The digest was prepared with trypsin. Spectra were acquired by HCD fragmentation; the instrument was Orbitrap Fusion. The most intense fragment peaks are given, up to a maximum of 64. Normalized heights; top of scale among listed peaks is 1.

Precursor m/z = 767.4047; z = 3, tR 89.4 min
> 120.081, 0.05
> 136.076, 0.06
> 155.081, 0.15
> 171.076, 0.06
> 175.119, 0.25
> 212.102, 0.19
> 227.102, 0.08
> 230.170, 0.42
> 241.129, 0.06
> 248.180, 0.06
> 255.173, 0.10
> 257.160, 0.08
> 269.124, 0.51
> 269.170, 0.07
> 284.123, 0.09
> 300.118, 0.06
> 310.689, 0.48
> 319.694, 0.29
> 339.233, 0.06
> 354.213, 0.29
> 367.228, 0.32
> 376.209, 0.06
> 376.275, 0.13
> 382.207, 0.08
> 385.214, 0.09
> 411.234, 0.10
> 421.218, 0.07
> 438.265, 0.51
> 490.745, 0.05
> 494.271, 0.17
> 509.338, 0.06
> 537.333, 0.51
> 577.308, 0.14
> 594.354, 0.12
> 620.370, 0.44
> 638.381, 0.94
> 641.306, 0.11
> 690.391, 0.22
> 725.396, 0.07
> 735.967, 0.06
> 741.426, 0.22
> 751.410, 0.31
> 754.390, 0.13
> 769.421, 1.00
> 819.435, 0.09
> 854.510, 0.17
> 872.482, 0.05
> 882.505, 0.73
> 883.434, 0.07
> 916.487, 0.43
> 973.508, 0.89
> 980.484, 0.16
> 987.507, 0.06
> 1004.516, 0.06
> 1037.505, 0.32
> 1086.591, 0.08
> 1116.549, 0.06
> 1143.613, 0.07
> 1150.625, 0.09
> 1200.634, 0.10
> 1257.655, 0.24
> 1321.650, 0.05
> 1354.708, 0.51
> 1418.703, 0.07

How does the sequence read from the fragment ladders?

Precursor: m/z 767.4047; charge: 3+; neutral mass: 2299.192 Da.

From a start of water plus a proton (19.018), the y ions read from the C-terminal end:
y1 175.119: +156.101 = R
y 494.271: +319.152 = a gap (could be R + Y, in either order)
y 641.306: +147.035 = M(+15.99)
y 754.390: +113.084 = L/I
y 883.434: +129.044 = E
y 980.484: +97.050 = P
y 1037.505: +57.021 = G
y 1321.650: +284.145 = a gap (could be F + H, or Q + R, in either order)
y 1418.703: +97.053 = P
Beyond the last y ion, up to the whole peptide (MH+): 881.50 = an unread stretch

The b-ion series, read from the N-terminus, with a start of 1.007 (one proton):
b1 367.228: +366.221 = H with the terminal +229.16
b2 438.265: +71.037 = A
b3 537.333: +99.068 = V
b4 638.381: +101.048 = T
b5 769.421: +131.040 = M
b6 882.505: +113.084 = L/I
b 1150.625: +268.120 = an unread stretch

b 1150.625 plus y 1321.650 differs from the neutral mass plus two protons by 171.07 = a gap (could be G + N, in either order)
b 1150.625 plus y 1037.505 differs from the neutral mass plus two protons by 113.08 = L/I

Sequence with mass gaps: [TMT6plex]-HAVTMLP(171.07 Da)LGPELM[Oxidation](319.152 Da)R. L = Leu or Ile.

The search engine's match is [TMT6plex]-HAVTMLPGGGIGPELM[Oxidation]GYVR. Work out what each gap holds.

The gap of 171.07 is GGG, calculated 171.064.
The gap of 319.152 is GYV, calculated 319.153.
The peptide's calculated mass is 2299.202 Da.

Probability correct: 99%
Matched peaks: 769.421 is b5 | 638.381 is b4 | 973.508 is y9-CH4SO | 882.505 is b6 | 1354.708 is y14-CH4SO | 438.265 is b2 | 537.333 is b3 | 269.124 is internal PGGG | 310.689 is b4-H2O^2 | 620.370 is b4-H2O | 916.487 is y8-CH4SO | 230.170 is tag ion | 367.228 is b1 | 1037.505 is y9 | 751.410 is b5-H2O | 319.694 is b4^2 | 175.119 is y1 | 1257.655 is y13-CH4SO | 741.426 is a5 | 690.391 is y6-CH4SO | 212.102 is internal PGG | 854.510 is a6 | 494.271 is y4 | 980.484 is y8 | 155.081 is internal PG | 577.308 is y5-CH4SO | 754.390 is y6 | 641.306 is y5 | 1200.634 is y12-CH4SO | 1150.625 is b10 | 385.214 is b5^2 | 284.123 is internal GPE | 819.435 is y7-CH4SO | 382.207 is internal PGGGI | 1086.591 is y10-CH4SO | 227.102 is internal PE | 257.160 is y2-NH3 | 269.170 is b3^2 | 1143.613 is y11-CH4SO | 883.434 is y7 | 1418.703 is y14 | 376.209 is b5-H2O^2 | 509.338 is a3 | 339.233 is a1 | 136.076 is immonium Y | 490.745 is y8^2 | 1321.650 is y13